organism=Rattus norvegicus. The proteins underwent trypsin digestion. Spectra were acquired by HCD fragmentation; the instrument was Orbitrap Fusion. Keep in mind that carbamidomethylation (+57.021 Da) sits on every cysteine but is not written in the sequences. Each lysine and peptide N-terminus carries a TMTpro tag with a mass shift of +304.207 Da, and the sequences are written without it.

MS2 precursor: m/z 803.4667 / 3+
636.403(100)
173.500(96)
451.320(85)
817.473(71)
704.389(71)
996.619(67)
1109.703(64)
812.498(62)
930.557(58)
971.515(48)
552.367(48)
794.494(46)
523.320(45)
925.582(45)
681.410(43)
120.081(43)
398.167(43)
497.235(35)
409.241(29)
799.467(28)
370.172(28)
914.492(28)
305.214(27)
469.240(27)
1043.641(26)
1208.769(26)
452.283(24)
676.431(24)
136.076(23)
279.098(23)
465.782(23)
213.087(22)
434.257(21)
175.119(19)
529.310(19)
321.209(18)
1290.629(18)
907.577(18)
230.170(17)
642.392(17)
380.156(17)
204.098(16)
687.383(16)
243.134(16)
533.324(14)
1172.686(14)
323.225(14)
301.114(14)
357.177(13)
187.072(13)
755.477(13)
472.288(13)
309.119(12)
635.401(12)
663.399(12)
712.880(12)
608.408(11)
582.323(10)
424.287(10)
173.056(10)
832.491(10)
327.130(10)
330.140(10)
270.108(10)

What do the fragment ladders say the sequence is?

Precursor record: m/z 803.4667 | charge 3+ | neutral mass 2407.378 Da.

y series, C-terminal end first, starting from the mass of water plus a proton (19.018):
y1 451.320: +432.302 = K(+304.21)
y2 552.367: +101.047 = T
y3 681.410: +129.043 = E
y4 794.494: +113.084 = L/I
y5 907.577: +113.083 = L/I
What remains between the final y ion and the whole peptide (MH+)? 1500.81 = a stretch of undetermined residues

b ladder, starting at 1.007 for a proton, read from the N-terminus:
b1 434.257: +433.250 = E with the terminal +304.21
b2 533.324: +99.067 = V
b4 704.389: +171.065 = a gap that may be G + N (this step gives no order)
b5 817.473: +113.084 = L/I
b6 930.557: +113.084 = L/I
b7 1043.641: +113.084 = L/I
b8 1172.686: +129.045 = E

The complement of y 907.577 lies 329.13 from b 1172.686: a stretch of undetermined residues

These steps get as far as EV<gap 171.065>LLLE<gap 329.13>LLETK, leaving the gaps open. L stands for leucine or isoleucine, which have the same mass.

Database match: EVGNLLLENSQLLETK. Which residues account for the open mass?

Gap 171.065 -> GN (171.064)
Gap 329.13 -> NSQ (329.134)
Its calculated mass is 2407.382 Da, and the precursor gives 2407.378.

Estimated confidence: almost certain
Ion assignments:
m/z 451.320: y_1
m/z 817.473: b_5
m/z 704.389: b_4
m/z 930.557: b_6
m/z 552.367: y_2
m/z 794.494: y_4
m/z 681.410: y_3
m/z 799.467: b_5-H2O
m/z 305.214: intact tag
m/z 1043.641: b_7
m/z 434.257: b_1
m/z 907.577: y_5
m/z 533.324: b_2
m/z 1172.686: b_8
m/z 357.177: LEN internal
m/z 663.399: y_3-H2O
m/z 330.140: NSQ internal